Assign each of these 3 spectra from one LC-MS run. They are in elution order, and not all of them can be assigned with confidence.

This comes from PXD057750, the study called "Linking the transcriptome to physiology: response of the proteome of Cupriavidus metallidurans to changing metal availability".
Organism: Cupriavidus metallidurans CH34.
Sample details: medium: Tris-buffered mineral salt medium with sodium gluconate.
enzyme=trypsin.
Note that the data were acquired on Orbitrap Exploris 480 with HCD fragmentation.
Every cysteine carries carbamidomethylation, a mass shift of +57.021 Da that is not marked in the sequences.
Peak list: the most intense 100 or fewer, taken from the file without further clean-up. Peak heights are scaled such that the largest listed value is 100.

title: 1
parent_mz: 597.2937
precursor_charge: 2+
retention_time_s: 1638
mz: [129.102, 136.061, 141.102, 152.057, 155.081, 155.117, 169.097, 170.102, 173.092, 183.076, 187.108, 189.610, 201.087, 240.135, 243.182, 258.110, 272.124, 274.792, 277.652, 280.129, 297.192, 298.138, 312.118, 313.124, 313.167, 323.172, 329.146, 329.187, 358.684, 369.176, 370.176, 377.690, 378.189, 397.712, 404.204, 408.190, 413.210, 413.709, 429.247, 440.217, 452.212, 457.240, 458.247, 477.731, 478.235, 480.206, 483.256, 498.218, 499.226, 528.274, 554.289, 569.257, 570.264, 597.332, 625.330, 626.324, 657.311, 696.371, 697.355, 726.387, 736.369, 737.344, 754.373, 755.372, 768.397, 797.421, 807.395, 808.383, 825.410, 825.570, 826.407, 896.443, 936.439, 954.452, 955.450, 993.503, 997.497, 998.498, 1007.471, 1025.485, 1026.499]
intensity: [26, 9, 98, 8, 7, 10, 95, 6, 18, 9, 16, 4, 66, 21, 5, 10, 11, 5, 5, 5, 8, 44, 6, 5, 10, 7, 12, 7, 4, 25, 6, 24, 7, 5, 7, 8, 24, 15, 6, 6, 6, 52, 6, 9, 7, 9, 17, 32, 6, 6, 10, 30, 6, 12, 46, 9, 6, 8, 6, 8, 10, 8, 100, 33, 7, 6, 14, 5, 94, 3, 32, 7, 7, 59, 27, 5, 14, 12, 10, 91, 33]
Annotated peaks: 696.371 y7, 825.410 y8 +E, 413.210 y8²⁺, 896.443 y9 +A, 1025.485 y10 +E, 169.097 b2 +AP, 298.138 b3 +E, 369.176 b4 +A, 498.218 b5 +E, 807.395 y8-H2O, 404.204 y8-H2O²⁺, 1007.471 y10-H2O, 280.129 b3-H2O, 480.206 b5-H2O, 141.102 a2, 173.092 int. EA-CO, 183.076 int. EA-H2O, 201.087 int. EA, 170.102 b2 isotope, 370.176 b4 isotope, 413.709 y8²⁺ isotope, 499.226 b5 isotope, 826.407 y8 isotope
What it could be:
1) APEAEIGAHLGE (confidence 65%)

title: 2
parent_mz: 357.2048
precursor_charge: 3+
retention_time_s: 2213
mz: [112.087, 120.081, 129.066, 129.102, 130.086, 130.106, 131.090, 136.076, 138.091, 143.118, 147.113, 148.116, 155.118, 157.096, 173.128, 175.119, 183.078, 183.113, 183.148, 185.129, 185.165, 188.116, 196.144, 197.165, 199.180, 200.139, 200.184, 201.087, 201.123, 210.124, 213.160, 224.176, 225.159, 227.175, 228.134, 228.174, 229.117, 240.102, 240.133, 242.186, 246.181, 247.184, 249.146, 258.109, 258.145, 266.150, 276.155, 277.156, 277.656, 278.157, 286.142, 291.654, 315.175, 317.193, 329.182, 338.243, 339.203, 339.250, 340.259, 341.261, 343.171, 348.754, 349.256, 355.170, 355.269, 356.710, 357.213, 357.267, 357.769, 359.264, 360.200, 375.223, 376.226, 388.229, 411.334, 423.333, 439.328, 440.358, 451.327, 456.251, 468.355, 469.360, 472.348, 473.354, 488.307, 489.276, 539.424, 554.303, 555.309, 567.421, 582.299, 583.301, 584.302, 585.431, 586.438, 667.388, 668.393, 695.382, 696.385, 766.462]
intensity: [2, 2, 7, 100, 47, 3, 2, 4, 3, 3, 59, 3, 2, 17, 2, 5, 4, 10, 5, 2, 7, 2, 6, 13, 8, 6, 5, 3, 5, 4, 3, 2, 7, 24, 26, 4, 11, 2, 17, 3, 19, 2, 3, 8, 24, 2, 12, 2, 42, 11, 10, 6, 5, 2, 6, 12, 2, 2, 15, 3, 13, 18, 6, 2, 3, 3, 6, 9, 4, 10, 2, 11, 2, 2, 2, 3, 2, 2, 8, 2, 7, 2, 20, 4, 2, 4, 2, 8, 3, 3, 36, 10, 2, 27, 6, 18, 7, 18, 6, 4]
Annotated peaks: 147.113 y1 +K, 276.155 y2 +E, 375.223 y3 +V, 188.116 y3²⁺, 488.307 y4 +L, 343.171 b3 +REG, 456.251 b4 +L, 582.299 b6 +S(-18.01)G, 291.654 b6²⁺, 695.382 b7 +L, 129.102 y1-H2O, 130.086 y1-NH3, 258.145 y2-H2O, 357.213 y3-H2O, 315.175 a3, 554.303 a6, 667.388 a7, 240.133 int. GLS(-18.01), 339.203 int. S(-18.01)GLV, 112.087 imm. R-NH3, 130.106 y1-H2O isotope, 131.090 y1-NH3 isotope, 148.116 y1 isotope, 277.156 y2 isotope, 376.226 y3 isotope, 555.309 a6 isotope, 583.301 b6 isotope, 584.302 b6 2nd isotope, 668.393 a7 isotope, 696.385 b7 isotope
What it could be:
1) REGLS(-18.01)GLVEK (confidence 85%)

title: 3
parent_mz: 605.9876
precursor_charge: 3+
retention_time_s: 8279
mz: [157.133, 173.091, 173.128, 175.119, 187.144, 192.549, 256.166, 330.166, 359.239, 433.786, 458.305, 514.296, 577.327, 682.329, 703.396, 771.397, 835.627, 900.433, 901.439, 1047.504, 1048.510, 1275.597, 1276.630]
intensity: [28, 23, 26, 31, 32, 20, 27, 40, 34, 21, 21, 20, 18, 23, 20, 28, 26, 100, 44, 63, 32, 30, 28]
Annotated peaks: 175.119 y1 +R, 359.239 y3 +LA, 458.305 y4 +V, 771.397 y7 +SED(-18.01), 900.433 y8 +E, 1047.504 y9 +F, 1275.597 y11 +DL, 256.166 b3 +AAL, 173.091 int. AT, 330.166 int. TLD, 901.439 y8 isotope, 1048.510 y9 isotope
What it could be:
1) AALATLDLFESED(-18.01)VLAR (confidence 35%)
2) AALATLDLFES(-18.01)EDVLAR (confidence 35%)
3) AALATLDLFESE(-18.01)DVLAR (confidence 20%)
The fragments leave the site open.